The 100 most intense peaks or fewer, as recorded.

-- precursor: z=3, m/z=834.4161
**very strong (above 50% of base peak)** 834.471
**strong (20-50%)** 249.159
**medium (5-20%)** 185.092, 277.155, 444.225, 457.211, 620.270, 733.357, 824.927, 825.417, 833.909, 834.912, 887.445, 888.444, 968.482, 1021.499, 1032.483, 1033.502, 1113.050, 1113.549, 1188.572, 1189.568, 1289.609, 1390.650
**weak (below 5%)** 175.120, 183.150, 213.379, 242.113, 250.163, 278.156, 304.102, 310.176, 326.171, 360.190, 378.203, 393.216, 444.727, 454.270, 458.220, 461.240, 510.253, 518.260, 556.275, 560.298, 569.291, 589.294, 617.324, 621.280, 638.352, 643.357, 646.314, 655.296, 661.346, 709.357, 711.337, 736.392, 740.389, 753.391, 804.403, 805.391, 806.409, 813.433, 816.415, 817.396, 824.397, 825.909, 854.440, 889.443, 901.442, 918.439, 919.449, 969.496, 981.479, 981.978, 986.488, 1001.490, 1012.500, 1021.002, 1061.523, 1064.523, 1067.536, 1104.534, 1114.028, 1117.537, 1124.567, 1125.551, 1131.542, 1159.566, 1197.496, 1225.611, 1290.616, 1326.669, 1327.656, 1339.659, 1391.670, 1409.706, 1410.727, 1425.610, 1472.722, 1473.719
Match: YLPSPIDKDAIEGTNPETGQVEK (highly likely)
PTMs: none; Calculated mass: 2500.2333 Da; Precursor mass error: -2.7 ppm; Share of listed intensity explained: 27%; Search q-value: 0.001; Measured neutral mass: 2500.226 Da; Order not fixed by the main ion series: Y1-L2, P5-D9, A10-E12, G13-T14, P16-E17, G19-K23
Assignments:
y_5+	560.30
y_6+	661.35
y_8+	887.45
y_8++	444.23
y_9+	1001.49
y_11+	1159.57
y_14+	1472.72
y_19++	1021.00
y_20++	1064.52
y_21++	1113.05
b_2+	277.16
b_4+	461.24
b_9-NH3+	1012.50
b_21-H2O++	1104.53
a_2+	249.16
internal PID	326.17
internal PSPID	510.25
internal PIDKD	569.29
internal PSPIDK	638.35
a_2+ M+1	250.16
b_2+ M+1	278.16
y_8++ M+1	444.73
y_8+ M+1	888.44
y_8+ M+2	889.44
y_19++ M+1	1021.50
y_21++ M+1	1113.55
y_14+ M+1	1473.72
Looks chimeric with: LYTTGVNNALYM[Oxidation]YK [z=2] - y_2+ 310.18, b_3+ 378.20, y_3+ 457.21, y_4+ 620.27, y_5+ 733.36, y_7+ 918.44, y_8+ 1032.48, y_9+ 1131.54, y_10+ 1188.57

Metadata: Biological source: Maribacter sp. MAR_2009_72. enzyme=trypsin. The instrument was Q Exactive HF, and the fragmentation method was HCD.